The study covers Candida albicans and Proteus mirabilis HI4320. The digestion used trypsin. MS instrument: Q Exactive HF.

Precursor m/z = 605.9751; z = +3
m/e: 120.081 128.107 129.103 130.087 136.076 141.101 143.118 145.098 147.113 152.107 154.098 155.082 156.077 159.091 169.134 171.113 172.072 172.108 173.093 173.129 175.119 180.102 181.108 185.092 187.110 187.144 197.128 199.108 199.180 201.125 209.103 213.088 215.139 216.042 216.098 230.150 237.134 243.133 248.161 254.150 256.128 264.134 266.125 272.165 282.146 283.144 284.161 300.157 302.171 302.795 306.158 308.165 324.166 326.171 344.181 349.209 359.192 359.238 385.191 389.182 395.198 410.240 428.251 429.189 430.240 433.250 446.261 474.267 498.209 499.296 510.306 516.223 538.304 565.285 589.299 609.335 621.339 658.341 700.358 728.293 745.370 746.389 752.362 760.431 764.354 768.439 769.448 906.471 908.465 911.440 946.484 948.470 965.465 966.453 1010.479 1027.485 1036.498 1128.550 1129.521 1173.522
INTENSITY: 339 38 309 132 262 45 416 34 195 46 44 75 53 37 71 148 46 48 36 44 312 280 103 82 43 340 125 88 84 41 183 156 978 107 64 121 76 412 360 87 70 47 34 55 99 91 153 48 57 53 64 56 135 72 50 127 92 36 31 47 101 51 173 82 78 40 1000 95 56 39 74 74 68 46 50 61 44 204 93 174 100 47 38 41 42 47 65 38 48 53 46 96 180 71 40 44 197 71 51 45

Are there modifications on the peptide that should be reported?
Modifications to report: none.

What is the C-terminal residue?
K, that is, lysine.

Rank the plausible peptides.
LETLSVHAGYSPDPTTK (0.99)

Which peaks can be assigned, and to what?
* 446.261 = y4
* 215.139 = a2
* 243.133 = b2
* 248.161 = y2
* 129.103 = y1-H2O
* 136.076 = immonium Y
* 658.341 = y6
* 1036.498 = y10
* 147.113 = y1
* 965.465 = y9
* 428.251 = y4-H2O
* 284.161 = int(TLS-H2O)
* 324.166 = int(SVH)
* 130.087 = y1-NH3
* 349.209 = y3
* 230.150 = y2-H2O
* 745.370 = y7
* 282.146 = int(PTT-H2O)
* 429.189 = int(HAGY)
* 326.171 = b3-H2O
* 306.158 = int(SVH-H2O)
* 302.171 = int(TLS)
* 344.181 = b3
* 908.465 = precursor^2
* 300.157 = int(PTT)
* 266.125 = int(HAG)